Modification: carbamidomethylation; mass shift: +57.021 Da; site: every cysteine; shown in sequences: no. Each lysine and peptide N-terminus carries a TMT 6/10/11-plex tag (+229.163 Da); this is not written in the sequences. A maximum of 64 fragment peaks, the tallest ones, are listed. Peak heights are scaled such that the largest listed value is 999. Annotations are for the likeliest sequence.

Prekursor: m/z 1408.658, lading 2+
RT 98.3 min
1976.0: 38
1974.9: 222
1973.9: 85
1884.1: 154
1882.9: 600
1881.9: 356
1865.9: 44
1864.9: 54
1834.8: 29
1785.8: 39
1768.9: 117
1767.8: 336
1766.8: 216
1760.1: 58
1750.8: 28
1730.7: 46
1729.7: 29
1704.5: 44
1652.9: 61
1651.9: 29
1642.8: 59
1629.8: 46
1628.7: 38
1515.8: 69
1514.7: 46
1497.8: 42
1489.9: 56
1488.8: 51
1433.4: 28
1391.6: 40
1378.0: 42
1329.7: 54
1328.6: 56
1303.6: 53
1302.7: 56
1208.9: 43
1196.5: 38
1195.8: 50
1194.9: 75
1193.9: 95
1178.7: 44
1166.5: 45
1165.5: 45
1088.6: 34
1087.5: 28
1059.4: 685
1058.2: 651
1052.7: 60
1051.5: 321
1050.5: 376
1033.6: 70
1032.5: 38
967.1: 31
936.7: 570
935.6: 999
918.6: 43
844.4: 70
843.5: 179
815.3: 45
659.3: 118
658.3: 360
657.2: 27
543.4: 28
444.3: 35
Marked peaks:
* 935.6 = y9
* 936.7 = y9 M+1
* 1050.5 = y10
* 658.3 = b4
* 1881.9 = b14
* 1766.8 = b13
* 843.5 = b6
* 659.3 = b4 M+1
* 1973.9 = y17
* 844.4 = b6 M+1
* 1302.7 = b10
* 1489.9 = b11 M+1
* 1328.6 = y12
* 1329.7 = y12 M+1
* 1864.9 = b14-NH3
* 1303.6 = b10 M+1
* 1488.8 = b11
* 1629.8 = y14 M+1
* 1514.7 = y13
* 1165.5 = y11
* 1865.9 = b14-NH3 M+1
* 918.6 = y9-NH3
* 1032.5 = y10-H2O
* 1628.7 = y14
* 444.3 = b2
* 1729.7 = y15
* 1651.9 = b12
* 1087.5 = b8
* 543.4 = b3
Putative IDs: {"N[Deamidated]VVDGQPFTNWYDN[Deamidated]GSNQVAFGR": 0.95}
Explained intensity: 49%
Precursor neutral mass: 2815.301 Da

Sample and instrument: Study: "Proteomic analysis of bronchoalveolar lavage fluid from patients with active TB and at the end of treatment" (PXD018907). The biological material was derived from Homo sapiens. Peptides were produced with trypsin as the protease. For these measurements the instrument was Orbitrap Fusion Lumos and fragmentation was done by CID. MS2 resolution: low (0.5 m/z tolerance).